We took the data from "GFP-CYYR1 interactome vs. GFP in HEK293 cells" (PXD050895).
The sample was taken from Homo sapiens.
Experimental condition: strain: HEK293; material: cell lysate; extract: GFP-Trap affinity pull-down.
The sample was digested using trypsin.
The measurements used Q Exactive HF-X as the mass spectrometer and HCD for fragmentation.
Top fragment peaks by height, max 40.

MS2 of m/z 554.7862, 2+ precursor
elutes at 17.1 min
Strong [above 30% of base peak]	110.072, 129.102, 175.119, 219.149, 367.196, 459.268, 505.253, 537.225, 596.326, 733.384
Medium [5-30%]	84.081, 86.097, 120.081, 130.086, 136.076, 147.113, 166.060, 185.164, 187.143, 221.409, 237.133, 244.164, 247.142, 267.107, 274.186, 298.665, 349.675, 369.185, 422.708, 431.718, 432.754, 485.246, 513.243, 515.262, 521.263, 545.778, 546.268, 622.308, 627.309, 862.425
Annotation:
110.072: imm(H)
596.326: y5
367.196: y6++
459.268: y4
219.149: a2
175.119: y1
505.253: y8++
733.384: y6
120.081: imm(F)
431.718: y7++
298.665: y5++
862.425: y7
267.107: internal EH
545.778: p-H2O++
422.708: y7-H2O++
247.142: b2
546.268: p-NH3++
513.243: b4
274.186: y2
Likeliest peptide: VFEHHGQVR
Estimated confidence: very strong
Close rivals: none in contention
Modifications: none
Chemical formula: C49H73N17O13
Error: +0.4 ppm
Intensity explained: 66%
Bonds covered: 7 of 8
Measured neutral mass: 1107.558 Da